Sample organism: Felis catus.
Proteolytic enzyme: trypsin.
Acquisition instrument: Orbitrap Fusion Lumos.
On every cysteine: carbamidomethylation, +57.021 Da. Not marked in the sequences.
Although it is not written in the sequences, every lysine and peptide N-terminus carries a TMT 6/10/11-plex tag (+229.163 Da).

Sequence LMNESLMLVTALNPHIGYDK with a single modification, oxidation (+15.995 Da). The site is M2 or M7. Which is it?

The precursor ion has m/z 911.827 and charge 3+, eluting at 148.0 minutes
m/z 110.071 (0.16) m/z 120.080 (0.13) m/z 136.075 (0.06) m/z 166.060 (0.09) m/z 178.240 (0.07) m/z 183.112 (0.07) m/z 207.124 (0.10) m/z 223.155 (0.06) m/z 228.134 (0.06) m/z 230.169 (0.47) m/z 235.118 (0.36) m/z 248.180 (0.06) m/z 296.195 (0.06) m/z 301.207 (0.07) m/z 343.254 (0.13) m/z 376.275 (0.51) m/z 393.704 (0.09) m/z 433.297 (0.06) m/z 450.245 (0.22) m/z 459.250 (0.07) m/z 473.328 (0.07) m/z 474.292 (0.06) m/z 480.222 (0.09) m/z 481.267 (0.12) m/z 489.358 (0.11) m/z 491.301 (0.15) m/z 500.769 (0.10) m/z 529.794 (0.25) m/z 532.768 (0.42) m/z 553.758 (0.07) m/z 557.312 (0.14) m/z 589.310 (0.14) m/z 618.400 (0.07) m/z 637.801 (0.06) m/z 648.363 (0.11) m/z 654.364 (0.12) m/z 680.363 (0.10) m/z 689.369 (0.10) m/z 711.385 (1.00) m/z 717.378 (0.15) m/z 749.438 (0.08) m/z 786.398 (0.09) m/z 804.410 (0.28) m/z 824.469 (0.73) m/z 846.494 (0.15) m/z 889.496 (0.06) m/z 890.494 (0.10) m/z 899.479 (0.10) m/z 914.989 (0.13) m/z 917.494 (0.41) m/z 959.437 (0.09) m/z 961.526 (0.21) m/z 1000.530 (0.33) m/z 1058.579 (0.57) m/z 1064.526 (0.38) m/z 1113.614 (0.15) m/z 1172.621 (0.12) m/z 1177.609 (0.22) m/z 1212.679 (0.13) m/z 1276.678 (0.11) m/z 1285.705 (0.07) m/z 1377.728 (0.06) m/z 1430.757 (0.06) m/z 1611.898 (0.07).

The modification is located at M7, i.e. LMNESLM(+15.99)LVTALNPHIGYDK. Localization to M7 is in line with b4 at 717.378, b5 at 804.410 and b6 at 917.494; localization to M2 is not.

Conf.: confident, 99%
Fragment matches:
110.071 imm H
136.075 imm Y
207.124 int PH-CO
228.134 int LN
230.169 intact tag
235.118 int PH
343.254 b1
376.275 y1
474.292 b2
481.267 y6^2
491.301 y2
529.794 y7^2
654.364 y3
711.385 y4
717.378 b4
786.398 b5-H2O
804.410 b5
824.469 y5
889.496 a6
890.494 p-CH4SO^3
899.479 b6-H2O
917.494 b6
961.526 y6
1000.530 y16-NH3^2
1058.579 y7
1064.526 b7
1113.614 b8-CH4SO
1172.621 y8
1177.609 b8
1212.679 b9-CH4SO
1276.678 b9
1285.705 y9
1377.728 b10
1430.757 b11-H2O
1611.898 b13-CH4SO